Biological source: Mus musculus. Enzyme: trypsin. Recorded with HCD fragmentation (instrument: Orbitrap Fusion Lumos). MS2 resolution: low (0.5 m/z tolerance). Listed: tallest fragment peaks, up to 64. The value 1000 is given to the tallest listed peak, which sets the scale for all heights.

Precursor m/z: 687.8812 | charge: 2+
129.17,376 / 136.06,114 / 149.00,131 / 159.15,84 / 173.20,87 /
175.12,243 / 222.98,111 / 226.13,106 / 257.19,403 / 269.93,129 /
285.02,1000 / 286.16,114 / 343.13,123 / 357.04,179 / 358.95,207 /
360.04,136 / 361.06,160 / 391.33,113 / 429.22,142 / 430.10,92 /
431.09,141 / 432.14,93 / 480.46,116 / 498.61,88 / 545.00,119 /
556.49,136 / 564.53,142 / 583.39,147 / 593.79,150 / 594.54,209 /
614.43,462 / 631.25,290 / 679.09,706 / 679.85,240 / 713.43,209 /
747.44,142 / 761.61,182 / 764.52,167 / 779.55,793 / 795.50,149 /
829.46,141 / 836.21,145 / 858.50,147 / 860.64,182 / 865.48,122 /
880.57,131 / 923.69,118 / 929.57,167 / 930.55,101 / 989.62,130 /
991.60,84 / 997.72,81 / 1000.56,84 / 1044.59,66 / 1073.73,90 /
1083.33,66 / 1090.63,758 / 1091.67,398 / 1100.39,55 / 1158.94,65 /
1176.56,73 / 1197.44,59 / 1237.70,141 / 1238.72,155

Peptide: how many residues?
Number of residues: 11.

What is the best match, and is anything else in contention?
HFTEFVPLRTK
Probability: 0.99

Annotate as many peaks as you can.
- 285.02: b2
- 1090.63: y9
- 679.09: precursor-18^2
- 614.43: y5
- 257.19: a2
- 1091.67: y9 isotope
- 129.17: y1-18
- 713.43: y6
- 860.64: y7
- 858.50: b7
- 564.53: b9^2
- 431.09: y7^2
- 1237.70: y10
- 989.62: y8